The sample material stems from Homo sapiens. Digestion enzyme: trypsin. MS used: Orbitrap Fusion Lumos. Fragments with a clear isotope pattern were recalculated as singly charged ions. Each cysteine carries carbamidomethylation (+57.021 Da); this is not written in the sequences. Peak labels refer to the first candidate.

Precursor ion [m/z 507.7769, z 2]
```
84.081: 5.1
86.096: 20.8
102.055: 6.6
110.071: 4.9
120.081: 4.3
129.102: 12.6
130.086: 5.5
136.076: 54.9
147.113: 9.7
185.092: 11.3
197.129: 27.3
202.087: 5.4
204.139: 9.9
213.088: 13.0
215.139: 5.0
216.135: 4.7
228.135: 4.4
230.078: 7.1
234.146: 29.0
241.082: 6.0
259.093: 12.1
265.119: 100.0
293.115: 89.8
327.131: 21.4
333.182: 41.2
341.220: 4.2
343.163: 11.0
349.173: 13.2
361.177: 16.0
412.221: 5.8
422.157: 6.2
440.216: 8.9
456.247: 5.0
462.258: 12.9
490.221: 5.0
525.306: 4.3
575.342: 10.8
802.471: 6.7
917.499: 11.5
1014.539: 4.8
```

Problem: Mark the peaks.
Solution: 147.113 = y1 | 234.146 = y2 | 349.173 = y3 | 462.258 = y4 | 575.342 = y5 | 802.471 = y7 | 917.499 = y8 | 213.088 = b2 | 327.131 = b3 | 440.216 = b4 | 129.102 = y1-H2O | 130.086 = y1-NH3 | 216.135 = y2-H2O | 185.092 = a2 | 412.221 = a4 | 341.220 = internal-NLL | 343.163 = internal-DNL | 456.247 = internal-DNLL | 84.081 = immonium K-NH3 | 86.096 = immonium L/I

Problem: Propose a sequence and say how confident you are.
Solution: PDNLLLDSK
Match confidence: 99%
Next best: none close